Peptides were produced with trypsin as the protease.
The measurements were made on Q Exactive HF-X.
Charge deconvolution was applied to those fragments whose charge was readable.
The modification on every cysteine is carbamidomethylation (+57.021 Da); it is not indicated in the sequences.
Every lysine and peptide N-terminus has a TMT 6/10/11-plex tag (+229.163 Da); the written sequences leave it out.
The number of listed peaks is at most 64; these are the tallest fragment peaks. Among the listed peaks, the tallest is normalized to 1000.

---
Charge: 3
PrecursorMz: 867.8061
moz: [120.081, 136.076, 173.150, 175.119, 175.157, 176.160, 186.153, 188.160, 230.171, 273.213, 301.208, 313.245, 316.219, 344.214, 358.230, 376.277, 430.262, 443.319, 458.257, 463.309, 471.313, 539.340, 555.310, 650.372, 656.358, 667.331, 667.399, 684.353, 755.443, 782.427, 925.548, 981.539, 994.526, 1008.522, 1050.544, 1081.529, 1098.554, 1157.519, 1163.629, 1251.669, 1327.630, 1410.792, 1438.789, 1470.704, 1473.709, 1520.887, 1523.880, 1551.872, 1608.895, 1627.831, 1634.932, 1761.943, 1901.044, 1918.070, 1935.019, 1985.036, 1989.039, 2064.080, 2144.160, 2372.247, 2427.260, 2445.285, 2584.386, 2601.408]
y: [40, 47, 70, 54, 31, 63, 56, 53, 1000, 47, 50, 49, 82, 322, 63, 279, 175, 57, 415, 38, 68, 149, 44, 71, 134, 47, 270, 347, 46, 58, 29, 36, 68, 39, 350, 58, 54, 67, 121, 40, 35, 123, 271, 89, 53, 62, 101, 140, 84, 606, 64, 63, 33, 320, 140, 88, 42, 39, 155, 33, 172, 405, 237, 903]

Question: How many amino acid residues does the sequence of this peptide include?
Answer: 16 residues.

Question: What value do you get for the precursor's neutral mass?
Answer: First m/z − 1.00728, then × 3: 2600.396 Da.

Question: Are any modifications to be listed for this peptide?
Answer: None to report.

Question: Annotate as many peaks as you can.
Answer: 136.076 [Y immonium]; 230.171 [intact tag]; 316.219 [a1]; 344.214 [b1]; 376.277 [y1]; 430.262 [a2]; 458.257 [b2]; 539.340 [y2]; 555.310 [b3]; 650.372 [y3-17]; 656.358 [a4]; 667.331 [b4-17]; 667.399 [y3]; 684.353 [b4]; 755.443 [internal-PWNK]; 782.427 [y4]; 925.548 [internal-PWNKLG]; 981.539 [internal-PEPWNK]; 1050.544 [y7]; 1081.529 [b7]; 1163.629 [y8]; 1410.792 [a8]; 1438.789 [b8]; 1520.887 [y9]; 1523.880 [a9]; 1551.872 [b9]; 1608.895 [b10]; 1634.932 [y10]; 1901.044 [y12-17]; 1918.070 [y12]; 1935.019 [b13]; 2144.160 [y14]; 2601.408 [precursor]

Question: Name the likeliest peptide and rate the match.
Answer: NNPEPWNKLGPNDQYK [99%]

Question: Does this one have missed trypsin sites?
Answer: 1: after K8.